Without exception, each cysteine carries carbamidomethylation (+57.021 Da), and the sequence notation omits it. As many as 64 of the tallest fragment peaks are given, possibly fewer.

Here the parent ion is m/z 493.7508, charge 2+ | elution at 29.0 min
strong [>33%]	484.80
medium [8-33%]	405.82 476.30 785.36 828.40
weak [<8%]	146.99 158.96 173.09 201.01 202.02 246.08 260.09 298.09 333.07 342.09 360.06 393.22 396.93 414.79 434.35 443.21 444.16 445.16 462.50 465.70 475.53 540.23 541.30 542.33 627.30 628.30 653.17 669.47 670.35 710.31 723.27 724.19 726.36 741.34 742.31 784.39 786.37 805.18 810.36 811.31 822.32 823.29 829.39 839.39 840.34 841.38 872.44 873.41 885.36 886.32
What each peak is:
393.22: y3 +FVK
540.23: y4 +F
627.30: y5 +S
828.40: y7 +SN
414.79: y7^2+
885.36: y8 +G
158.96: b2 +TG
840.34: b8
405.82: y7-H2O^2+
822.32: b8-H2O
823.29: b8-NH3
484.80: p-H2O^2+
628.30: y5 M+1
829.39: y7 M+1
841.38: b8 M+1
886.32: y8 M+1
Sequence: TGSNSFFVK - 0.99
Modified residues: none
Chemical formula: C45H67N11O14
Theoretical neutral mass: 985.4869 Da
Matched intensity: 63%
Bonds covered: 6 of 8

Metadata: Conditions of this sample: run type: standard; material: synthetic tryptic peptide pool. The fragmentation method was CID, and the measurements were made on Orbitrap Fusion ETD. Low-resolution MS/MS; allow 0.5 m/z on fragment masses. Sample: chemically synthesised peptides.